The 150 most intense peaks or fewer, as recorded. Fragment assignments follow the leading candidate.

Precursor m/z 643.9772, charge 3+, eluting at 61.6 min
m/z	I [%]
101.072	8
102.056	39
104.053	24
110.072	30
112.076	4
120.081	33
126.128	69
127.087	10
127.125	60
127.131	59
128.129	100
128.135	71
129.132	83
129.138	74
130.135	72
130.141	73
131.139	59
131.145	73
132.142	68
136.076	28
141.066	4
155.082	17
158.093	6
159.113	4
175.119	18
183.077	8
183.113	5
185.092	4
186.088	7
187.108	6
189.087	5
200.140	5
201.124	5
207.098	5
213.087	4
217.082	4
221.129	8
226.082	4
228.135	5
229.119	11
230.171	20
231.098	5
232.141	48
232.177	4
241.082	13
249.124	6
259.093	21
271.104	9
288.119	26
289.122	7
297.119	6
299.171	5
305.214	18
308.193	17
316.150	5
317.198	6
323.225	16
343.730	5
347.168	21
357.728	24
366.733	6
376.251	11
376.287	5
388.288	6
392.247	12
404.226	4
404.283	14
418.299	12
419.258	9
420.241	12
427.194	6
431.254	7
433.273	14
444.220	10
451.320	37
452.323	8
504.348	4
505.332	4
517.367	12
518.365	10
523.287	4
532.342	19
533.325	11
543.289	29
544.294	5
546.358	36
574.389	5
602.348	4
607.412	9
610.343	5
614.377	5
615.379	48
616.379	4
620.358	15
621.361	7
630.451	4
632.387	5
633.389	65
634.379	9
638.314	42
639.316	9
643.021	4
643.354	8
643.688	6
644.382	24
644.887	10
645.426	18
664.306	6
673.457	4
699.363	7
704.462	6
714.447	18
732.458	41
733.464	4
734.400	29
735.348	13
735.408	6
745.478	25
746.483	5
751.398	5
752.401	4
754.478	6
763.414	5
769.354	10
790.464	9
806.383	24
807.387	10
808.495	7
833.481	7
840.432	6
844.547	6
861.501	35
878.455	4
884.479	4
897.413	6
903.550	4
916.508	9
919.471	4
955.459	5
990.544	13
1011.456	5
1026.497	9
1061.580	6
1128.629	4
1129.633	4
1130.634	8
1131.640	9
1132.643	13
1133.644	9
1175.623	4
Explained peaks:
175.12 y1 +R
404.23 y3 +QT
664.31 y5 +ME
735.35 y6 +A
806.38 y7 +A
919.47 y8 +I
392.25 b1 +[TMTpro]-S
523.29 b2 +M
638.31 b3 +D
769.35 b4 +M
897.41 b5 +Q
1011.46 b6 +N
158.09 y1-NH3
101.07 imm Q
102.06 imm E
104.05 imm M
305.21 tag ion
126.13 reporter
127.13 reporter
127.13 reporter
128.13 reporter
128.14 reporter
129.13 reporter
129.14 reporter
130.14 reporter
130.14 reporter
131.14 reporter
131.15 reporter
132.14 reporter
639.32 b3 M+1
807.39 y7 M+1
Ranked matches:
1) [TMTpro]-SMDMQNIAAMEQTR (90%)
Theoretical neutral mass: 1928.9079 Da; Error: +1.0 ppm; Explained intensity: 45%; Order taken from the database: M10-E11, Q12-T13

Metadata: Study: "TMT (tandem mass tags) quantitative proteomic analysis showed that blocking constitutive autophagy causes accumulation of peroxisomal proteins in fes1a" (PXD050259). Species of origin: Arabidopsis thaliana. Sample details: material: seedlings; medium: MS solid medium. Proteolysis was carried out with trypsin. Fragmentation: HCD; instrument: Q Exactive HF.